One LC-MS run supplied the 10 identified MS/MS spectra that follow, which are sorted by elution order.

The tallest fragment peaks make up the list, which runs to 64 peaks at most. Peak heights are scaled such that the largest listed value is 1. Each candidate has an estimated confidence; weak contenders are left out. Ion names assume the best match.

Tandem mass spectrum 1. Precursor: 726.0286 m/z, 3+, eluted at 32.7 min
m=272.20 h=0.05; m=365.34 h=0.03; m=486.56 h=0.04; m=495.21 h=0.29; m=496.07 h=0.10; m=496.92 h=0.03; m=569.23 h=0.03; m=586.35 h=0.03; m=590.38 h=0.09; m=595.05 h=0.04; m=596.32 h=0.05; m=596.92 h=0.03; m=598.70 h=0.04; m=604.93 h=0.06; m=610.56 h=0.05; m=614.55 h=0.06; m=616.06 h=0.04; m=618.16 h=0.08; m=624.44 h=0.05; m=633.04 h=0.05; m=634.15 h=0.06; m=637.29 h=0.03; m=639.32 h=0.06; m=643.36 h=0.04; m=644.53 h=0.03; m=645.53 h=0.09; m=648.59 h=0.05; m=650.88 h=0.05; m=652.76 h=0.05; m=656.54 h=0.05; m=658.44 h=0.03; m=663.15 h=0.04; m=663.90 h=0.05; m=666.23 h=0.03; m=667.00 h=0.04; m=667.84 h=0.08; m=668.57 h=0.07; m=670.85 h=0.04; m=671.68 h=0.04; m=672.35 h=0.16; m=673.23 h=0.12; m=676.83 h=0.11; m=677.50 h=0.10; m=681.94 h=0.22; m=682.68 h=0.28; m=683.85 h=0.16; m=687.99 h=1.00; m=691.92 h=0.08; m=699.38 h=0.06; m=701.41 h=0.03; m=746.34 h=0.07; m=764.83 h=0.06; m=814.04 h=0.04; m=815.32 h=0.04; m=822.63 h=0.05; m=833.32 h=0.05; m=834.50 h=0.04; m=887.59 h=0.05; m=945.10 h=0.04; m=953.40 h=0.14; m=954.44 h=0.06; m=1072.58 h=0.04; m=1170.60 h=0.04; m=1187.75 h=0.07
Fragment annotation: 272.20 is b(2), 495.21 is y(8)++, 672.35 is y(11)++, 681.94 is y(17)-H2O+++, 687.99 is y(17)+++, 746.34 is y(6), 815.32 is b(7)-H2O, 833.32 is b(7), 887.59 is y(15)++, 953.40 is y(16)++, 1187.75 is b(10)
Peptide candidates:
1. DRMMNGKPKESRNQRSIE (probable)
Mods: none
Precursor mass error: +0.1 ppm
Explained intensity: 40%
Order not fixed by the main ion series: M4-K7, P8-E10, S11-R12, N13-E18

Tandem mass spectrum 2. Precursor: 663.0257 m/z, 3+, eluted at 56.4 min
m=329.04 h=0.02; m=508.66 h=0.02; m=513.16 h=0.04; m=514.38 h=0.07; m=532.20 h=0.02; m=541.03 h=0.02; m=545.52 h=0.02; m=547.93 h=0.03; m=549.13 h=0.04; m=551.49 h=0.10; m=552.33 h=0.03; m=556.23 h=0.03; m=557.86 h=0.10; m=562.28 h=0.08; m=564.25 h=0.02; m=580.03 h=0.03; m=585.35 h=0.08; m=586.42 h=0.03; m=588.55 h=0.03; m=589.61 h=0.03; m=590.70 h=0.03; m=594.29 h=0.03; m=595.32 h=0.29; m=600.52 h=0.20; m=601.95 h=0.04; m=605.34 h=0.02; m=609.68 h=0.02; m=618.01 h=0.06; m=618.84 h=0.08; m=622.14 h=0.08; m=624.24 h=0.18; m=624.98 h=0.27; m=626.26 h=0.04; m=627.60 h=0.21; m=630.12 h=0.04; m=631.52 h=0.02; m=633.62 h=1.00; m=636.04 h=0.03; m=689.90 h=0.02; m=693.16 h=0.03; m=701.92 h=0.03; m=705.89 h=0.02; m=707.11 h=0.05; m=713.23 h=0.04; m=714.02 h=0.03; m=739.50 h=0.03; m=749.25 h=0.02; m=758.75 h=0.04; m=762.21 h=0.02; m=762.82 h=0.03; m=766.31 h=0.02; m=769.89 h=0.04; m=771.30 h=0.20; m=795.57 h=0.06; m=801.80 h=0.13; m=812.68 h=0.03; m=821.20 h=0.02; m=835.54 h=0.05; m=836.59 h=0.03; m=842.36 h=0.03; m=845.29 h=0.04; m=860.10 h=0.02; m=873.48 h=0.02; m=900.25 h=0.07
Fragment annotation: 551.49 is y(10)++, 557.86 is b(9)++, 600.52 is b(15)+++ or y(11)++, 618.84 is y(16)-H2O+++, 622.14 is b(10)++, 624.98 is y(16)+++, 633.62 is b(16)+++, 771.30 is b(13)++, 873.48 is y(8)
Peptide candidates:
1. DVRREMVVEKGLKEEVA (probable)
Mods: none
Precursor mass error: -0.8 ppm
Explained intensity: 45%
Order not fixed by the main ion series: V2-V7, V8-E9, G11-K13, E14-V16

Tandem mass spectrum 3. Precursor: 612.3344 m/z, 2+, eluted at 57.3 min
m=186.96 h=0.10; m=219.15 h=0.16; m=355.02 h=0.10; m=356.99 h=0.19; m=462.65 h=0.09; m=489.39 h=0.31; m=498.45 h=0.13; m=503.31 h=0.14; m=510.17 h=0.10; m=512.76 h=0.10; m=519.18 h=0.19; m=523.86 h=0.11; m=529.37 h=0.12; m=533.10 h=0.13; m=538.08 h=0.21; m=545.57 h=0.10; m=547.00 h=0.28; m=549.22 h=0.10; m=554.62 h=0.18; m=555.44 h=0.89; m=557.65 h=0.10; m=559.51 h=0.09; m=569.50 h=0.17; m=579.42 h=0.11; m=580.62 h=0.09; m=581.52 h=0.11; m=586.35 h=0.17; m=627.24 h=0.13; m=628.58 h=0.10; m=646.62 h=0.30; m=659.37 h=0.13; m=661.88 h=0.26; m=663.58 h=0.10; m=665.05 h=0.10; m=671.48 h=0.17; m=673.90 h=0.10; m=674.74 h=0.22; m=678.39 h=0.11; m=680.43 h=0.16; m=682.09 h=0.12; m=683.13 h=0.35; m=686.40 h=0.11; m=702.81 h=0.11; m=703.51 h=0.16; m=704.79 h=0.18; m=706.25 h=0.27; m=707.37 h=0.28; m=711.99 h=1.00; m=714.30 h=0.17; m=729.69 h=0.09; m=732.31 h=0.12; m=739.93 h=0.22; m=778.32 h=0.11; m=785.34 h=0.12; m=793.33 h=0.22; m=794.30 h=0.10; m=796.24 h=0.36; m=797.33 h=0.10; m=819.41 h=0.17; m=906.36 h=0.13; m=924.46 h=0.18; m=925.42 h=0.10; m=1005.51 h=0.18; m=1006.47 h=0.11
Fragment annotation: 186.96 is b(2), 219.15 is y(2), 510.17 is y(5), 627.24 is b(6), 714.30 is b(7), 785.34 is b(8), 796.24 is y(8), 797.33 is y(8) 13C, 924.46 is y(9), 925.42 is y(9) 13C, 1005.51 is b(10), 1006.47 is b(10) 13C
Peptide candidates:
1. DALKKASAGYSL (confident)
Mods: none
Precursor mass error: -1.2 ppm
Explained intensity: 16%
Order not fixed by the main ion series: D1-A2, K5-A6, G9-Y10, S11-L12

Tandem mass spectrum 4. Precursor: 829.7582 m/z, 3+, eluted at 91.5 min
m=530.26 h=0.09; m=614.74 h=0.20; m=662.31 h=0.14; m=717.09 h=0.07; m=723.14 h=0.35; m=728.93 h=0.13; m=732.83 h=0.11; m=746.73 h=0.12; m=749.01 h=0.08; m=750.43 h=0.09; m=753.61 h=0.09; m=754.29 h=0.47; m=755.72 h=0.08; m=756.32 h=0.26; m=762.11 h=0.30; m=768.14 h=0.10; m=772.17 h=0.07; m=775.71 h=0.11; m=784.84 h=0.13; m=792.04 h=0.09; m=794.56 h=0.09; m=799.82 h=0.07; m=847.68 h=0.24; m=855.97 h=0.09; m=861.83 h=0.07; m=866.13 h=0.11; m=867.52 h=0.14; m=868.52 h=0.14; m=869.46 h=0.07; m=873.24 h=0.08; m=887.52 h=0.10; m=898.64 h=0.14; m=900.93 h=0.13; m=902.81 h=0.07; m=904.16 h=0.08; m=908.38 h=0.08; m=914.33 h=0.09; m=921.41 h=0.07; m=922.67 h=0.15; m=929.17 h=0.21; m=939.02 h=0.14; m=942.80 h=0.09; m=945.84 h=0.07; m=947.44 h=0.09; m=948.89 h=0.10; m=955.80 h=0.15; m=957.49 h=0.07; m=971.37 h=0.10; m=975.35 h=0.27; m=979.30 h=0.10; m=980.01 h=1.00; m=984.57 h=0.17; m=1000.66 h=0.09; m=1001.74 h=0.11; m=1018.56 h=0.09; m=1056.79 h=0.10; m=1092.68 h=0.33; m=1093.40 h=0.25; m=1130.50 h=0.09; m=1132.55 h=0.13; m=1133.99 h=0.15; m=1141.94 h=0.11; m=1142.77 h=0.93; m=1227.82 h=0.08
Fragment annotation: 530.26 is y(4), 662.31 is b(6), 887.52 is b(9), 929.17 is b(17)++, 1000.66 is b(10), 1092.68 is b(20)++, 1132.55 is y(9)
Peptide candidates:
1. DVYGKVPGALNIKPEQM(ox)TPEVW (probable)
Mods: oxidation on M17
Precursor mass error: +0.5 ppm
Explained intensity: 11%
Order not fixed by the main ion series: D1-V6, P7-A9, N11-K13, P14-M17, P19-E20, V21-W22

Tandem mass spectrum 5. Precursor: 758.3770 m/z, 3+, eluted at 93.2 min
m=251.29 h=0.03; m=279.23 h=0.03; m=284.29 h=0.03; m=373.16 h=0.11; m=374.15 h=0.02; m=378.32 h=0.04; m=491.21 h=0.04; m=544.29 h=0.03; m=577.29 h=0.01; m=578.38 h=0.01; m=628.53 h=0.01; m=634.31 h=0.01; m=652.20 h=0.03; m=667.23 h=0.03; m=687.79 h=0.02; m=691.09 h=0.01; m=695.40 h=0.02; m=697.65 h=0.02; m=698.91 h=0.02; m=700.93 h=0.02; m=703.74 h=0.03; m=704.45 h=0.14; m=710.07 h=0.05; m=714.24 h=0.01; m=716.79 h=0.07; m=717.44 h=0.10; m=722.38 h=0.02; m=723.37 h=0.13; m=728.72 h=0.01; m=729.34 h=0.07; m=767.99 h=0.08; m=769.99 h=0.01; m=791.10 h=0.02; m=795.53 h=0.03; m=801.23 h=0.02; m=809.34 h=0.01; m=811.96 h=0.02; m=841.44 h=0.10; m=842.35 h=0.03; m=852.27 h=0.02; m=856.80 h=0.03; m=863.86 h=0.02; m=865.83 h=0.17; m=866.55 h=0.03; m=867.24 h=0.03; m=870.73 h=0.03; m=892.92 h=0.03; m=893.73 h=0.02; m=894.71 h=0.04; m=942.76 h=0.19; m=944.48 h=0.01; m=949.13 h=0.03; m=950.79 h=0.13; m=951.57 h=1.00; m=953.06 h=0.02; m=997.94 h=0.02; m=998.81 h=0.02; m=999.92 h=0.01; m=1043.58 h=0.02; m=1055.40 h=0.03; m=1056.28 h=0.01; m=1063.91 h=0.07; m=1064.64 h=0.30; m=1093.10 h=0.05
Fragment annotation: 251.29 is a(2), 279.23 is b(2), 373.16 is y(4), 374.15 is y(4) 13C, 378.32 is b(3), 491.21 is b(4), 544.29 is y(6), 722.38 is y(8)-H2O, 723.37 is y(8)-NH3, 841.44 is y(9), 842.35 is y(9) 13C, 865.83 is b(14)++, 950.79 is b(16)++
Peptide candidates:
1. DYVLKYKDYLMTPVGNPEGA (probable)
Mods: none
Precursor mass error: +0.3 ppm
Explained intensity: 23%
Order not fixed by the main ion series: D1-Y2, K5-M11, T12-V14, G15-N16, P17-A20

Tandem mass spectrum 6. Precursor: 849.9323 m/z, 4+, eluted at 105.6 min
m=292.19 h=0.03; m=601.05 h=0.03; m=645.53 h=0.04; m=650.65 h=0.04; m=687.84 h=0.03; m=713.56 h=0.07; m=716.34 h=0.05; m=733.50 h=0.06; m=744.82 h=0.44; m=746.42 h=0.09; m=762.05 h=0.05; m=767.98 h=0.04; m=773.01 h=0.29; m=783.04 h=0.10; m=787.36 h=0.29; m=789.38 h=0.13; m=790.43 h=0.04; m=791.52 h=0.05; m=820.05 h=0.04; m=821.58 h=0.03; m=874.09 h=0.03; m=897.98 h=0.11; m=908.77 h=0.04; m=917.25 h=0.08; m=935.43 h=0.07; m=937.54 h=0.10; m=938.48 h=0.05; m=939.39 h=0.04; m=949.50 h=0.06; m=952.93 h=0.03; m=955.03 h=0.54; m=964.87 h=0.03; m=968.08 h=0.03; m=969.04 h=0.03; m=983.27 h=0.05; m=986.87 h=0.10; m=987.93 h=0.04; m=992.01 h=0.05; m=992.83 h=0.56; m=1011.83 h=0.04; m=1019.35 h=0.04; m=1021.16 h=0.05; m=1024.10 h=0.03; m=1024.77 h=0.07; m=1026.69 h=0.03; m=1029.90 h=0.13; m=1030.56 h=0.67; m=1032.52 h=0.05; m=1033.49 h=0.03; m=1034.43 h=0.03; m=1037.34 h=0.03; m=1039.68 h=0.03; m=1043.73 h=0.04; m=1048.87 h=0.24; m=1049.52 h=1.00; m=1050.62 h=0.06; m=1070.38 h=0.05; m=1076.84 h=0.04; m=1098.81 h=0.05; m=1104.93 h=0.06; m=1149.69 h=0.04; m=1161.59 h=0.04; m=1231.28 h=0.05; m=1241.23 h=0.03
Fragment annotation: 292.19 is y(3)-H2O, 746.42 is b(19)+++, 789.38 is b(20)+++, 937.54 is b(8), 938.48 is b(8) 13C, 1029.90 is b(27)+++, 1032.52 is y(10), 1033.49 is y(10) 13C, 1048.87 is b(28)+++, 1161.59 is y(11)
Peptide candidates:
1. DAIKYQAFPNEKKPDEVYVEDPLGNLIGFS (probable)
Mods: none
Precursor mass error: +2.2 ppm
Explained intensity: 13%
Order not fixed by the main ion series: D1-F8, P9-V19, D21-I27, F29-S30

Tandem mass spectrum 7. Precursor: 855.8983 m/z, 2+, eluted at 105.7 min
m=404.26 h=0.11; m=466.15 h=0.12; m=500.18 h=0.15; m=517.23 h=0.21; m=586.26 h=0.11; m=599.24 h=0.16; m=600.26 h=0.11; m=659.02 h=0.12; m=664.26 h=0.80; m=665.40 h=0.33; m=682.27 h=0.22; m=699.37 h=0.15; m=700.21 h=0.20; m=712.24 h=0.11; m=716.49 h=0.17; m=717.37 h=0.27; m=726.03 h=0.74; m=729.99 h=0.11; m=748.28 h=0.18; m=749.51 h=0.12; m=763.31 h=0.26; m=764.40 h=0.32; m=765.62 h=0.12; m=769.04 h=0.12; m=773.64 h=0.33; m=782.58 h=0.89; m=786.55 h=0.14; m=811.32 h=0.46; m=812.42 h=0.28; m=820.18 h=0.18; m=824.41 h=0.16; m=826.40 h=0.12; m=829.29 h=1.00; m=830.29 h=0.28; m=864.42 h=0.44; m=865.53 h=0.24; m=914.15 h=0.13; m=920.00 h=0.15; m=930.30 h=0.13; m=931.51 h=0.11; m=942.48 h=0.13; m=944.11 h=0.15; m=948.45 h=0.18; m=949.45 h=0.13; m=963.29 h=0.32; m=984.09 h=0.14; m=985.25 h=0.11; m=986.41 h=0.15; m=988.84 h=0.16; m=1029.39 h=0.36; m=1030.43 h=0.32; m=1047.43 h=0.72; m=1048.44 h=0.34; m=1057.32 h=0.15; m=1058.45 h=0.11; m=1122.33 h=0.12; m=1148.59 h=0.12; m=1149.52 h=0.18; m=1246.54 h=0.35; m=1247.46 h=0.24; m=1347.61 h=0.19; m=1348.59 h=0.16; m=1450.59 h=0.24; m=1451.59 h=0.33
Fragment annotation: 664.26 is y(6), 665.40 is y(6) 13C, 748.28 is b(7), 763.31 is y(7), 829.29 is b(8)-H2O, 830.29 is b(8)-H2O 13C, 864.42 is y(8), 865.53 is y(8) 13C, 930.30 is b(9)-H2O, 948.45 is b(9), 949.45 is b(9) 13C, 963.29 is y(9), 1029.39 is b(10)-H2O, 1047.43 is b(10), 1048.44 is b(10) 13C, 1148.59 is b(11), 1246.54 is y(12), 1247.46 is y(12) 13C, 1347.61 is y(13), 1348.59 is y(13) 13C, 1450.59 is b(14)
Peptide candidates:
1. DTFTGPEVTVTGNMIE (confident)
Mods: none
Precursor mass error: +0.1 ppm
Explained intensity: 44%
Order not fixed by the main ion series: D1-F3, G5-E7, G12-M14, I15-E16

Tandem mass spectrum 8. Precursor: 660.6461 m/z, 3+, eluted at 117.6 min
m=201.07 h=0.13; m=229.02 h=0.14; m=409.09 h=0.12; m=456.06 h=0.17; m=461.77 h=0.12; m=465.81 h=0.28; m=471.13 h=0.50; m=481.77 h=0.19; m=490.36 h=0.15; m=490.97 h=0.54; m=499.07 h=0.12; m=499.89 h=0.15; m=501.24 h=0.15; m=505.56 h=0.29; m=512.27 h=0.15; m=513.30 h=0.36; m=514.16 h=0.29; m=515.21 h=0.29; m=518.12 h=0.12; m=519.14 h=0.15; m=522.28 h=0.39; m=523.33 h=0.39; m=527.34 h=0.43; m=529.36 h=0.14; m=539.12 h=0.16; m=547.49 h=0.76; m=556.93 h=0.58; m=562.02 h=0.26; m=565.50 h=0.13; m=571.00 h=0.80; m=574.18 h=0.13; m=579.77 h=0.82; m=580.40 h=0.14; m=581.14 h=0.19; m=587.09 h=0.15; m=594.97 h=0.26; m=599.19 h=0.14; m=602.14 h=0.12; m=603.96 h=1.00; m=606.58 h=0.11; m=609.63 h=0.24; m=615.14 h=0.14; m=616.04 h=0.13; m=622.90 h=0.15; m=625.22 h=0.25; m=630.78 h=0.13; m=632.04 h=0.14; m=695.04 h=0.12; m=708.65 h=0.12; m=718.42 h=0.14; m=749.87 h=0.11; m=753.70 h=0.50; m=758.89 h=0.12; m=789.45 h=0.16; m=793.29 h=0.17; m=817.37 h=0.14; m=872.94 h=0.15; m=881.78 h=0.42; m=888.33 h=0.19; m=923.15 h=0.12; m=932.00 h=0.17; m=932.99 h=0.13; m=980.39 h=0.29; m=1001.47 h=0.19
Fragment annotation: 201.07 is a(2) or y(2)-H2O, 229.02 is b(2), 501.24 is b(9)++, 632.04 is b(12)++, 718.42 is y(6), 817.37 is b(7), 881.78 is b(16)++, 888.33 is b(8), 932.00 is b(17)++, 1001.47 is b(9)
Peptide candidates:
1. DLAQPYEAISSSDPTWTV (probable)
Mods: none
Precursor mass error: +0.2 ppm
Explained intensity: 11%
Order not fixed by the main ion series: D1-L2, A3-E7, D13-W16

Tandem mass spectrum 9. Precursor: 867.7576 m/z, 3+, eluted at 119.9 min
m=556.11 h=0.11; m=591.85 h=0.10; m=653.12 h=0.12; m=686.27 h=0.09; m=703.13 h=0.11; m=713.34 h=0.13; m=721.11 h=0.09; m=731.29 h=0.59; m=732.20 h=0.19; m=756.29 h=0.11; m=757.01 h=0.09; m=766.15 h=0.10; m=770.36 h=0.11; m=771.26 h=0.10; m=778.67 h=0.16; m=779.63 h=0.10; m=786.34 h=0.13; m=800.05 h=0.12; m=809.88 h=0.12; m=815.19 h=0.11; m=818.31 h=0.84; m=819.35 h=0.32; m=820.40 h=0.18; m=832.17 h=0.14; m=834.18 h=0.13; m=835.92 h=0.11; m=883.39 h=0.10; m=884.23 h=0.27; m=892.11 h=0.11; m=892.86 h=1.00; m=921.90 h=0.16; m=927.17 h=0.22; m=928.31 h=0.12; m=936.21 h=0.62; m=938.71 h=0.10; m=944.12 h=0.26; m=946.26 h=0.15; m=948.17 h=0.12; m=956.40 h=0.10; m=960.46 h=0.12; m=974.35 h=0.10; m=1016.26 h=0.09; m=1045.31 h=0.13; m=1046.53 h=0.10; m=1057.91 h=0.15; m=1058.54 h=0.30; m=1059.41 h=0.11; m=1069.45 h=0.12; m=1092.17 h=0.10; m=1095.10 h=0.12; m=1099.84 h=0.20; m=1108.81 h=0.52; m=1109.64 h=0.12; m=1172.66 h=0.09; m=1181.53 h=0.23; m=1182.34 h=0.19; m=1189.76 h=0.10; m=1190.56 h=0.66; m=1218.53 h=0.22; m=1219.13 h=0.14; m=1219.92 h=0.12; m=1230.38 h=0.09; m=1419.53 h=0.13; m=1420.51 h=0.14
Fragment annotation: 591.85 is b(12)++, 713.34 is y(6)-H2O or b(14)-H2O++, 731.29 is y(6), 732.20 is y(6) 13C, 818.31 is y(7), 819.35 is y(7) 13C, 835.92 is b(16)++, 892.86 is b(17)++, 936.21 is b(18)++, 956.40 is b(10), 1045.31 is y(9), 1057.91 is b(20)++, 1069.45 is b(11), 1108.81 is b(21)++, 1190.56 is b(22)++, 1218.53 is b(23)++, 1419.53 is y(12), 1420.51 is y(12) 13C
Peptide candidates:
1. DAKVGPSEATLLNM(ox)LNISPFTYGM(ox) (probable)
Mods: oxidation on M14 and oxidation on M24
Precursor mass error: +0.3 ppm
Explained intensity: 50%
Order not fixed by the main ion series: D1-T10, N13-L15, P19-F20

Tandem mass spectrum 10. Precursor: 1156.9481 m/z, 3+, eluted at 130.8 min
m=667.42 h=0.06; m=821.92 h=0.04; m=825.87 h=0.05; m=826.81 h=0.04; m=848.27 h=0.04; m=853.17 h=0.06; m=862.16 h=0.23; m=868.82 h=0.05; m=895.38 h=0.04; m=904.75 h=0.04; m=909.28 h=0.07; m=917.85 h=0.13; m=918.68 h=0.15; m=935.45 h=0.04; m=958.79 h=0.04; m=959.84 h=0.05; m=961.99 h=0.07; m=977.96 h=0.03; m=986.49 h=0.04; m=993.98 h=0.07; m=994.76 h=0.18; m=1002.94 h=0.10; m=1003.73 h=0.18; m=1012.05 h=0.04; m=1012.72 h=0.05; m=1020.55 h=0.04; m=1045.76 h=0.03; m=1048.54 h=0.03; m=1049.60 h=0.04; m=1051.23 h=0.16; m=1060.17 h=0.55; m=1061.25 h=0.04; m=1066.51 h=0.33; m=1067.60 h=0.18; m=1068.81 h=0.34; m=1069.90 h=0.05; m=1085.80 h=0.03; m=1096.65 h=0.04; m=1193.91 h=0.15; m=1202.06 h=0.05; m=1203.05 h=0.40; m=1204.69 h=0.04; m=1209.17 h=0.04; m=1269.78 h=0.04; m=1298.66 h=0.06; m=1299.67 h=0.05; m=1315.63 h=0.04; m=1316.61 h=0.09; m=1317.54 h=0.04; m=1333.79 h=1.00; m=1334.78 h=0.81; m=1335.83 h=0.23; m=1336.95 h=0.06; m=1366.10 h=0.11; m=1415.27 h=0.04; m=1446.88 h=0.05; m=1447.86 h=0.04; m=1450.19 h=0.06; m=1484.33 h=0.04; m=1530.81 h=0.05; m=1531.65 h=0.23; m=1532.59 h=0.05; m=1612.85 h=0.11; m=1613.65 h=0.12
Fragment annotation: 825.87 is b(16)++, 917.85 is b(18)++, 1002.94 is b(20)-H2O++, 1012.05 is b(20)++, 1048.54 is y(9)-H2O, 1066.51 is y(9), 1067.60 is y(9) 13C, 1068.81 is b(21)++, 1298.66 is b(12), 1299.67 is b(12) 13C, 1315.63 is y(12)-H2O, 1316.61 is y(12)-NH3, 1317.54 is y(12)-NH3 13C, 1333.79 is y(12), 1334.78 is y(12) 13C, 1446.88 is y(13), 1447.86 is y(13) 13C
Peptide candidates:
1. DM(ox)RLSAGAGFIYPLAAAISTIPGLPTKPAYYNI (probable)
Mods: oxidation on M2
Precursor mass error: +1.8 ppm
Explained intensity: 43%
Order not fixed by the main ion series: D1-Y12, P13-A16, A17-I18, S19-T20, P22-L24, P25-I33

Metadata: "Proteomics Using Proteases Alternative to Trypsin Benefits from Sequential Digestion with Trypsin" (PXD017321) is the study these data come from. Sample organism: Schizosaccharomyces pombe OY26. Sample details: strain: oy26; material: whole cell lysate; extract: in-gel digest with AspN. Enzymatic digestion was performed using Asp-N. The peptide ions were fragmented by CID; the mass spectrometer was LTQ Orbitrap Elite. MS2 resolution: low (0.5 m/z tolerance).